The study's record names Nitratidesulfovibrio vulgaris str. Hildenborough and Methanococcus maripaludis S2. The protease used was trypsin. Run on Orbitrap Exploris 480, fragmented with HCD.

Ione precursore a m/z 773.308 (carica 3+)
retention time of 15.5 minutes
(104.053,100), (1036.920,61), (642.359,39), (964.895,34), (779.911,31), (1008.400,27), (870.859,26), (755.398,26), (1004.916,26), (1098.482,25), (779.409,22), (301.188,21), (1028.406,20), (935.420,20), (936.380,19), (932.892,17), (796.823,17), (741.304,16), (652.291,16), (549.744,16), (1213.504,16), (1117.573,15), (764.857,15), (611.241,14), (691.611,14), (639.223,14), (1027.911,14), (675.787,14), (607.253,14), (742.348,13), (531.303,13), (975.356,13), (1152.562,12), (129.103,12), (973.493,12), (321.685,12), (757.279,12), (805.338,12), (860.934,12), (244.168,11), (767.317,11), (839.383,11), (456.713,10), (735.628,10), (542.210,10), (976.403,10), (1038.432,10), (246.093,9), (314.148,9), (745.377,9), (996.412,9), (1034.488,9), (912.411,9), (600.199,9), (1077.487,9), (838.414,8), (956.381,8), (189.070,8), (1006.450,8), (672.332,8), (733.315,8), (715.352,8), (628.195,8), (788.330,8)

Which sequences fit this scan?
GGMGSGMMQMHDGEGPHRGQNM[Oxidation]
Estimated probability: 0.95
Other candidates: none close

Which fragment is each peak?
104.053: imm. M; 1036.920: y19^2; 964.895: y17^2; 1008.400: y18^2; 870.859: y15^2; 1004.916: y19-CH4SO^2; 1098.482: y10; 1028.406: y19-NH3^2; 936.380: y16^2; 932.892: y17-CH4SO^2; 796.823: y14-NH3^2; 741.304: y13^2; 549.744: y10^2; 1213.504: y11; 691.611: y19^3; 639.223: b13^2; 1027.911: y19-H2O^2; 675.787: y12^2; 607.253: y11^2; 805.338: y14^2; 767.317: precursor-H2O^3; 456.713: y8^2; 976.403: y18-CH4SO^2; 246.093: b3; 1034.488: y10-CH4SO; 912.411: y8; 956.381: y17-NH3^2; 189.070: int GM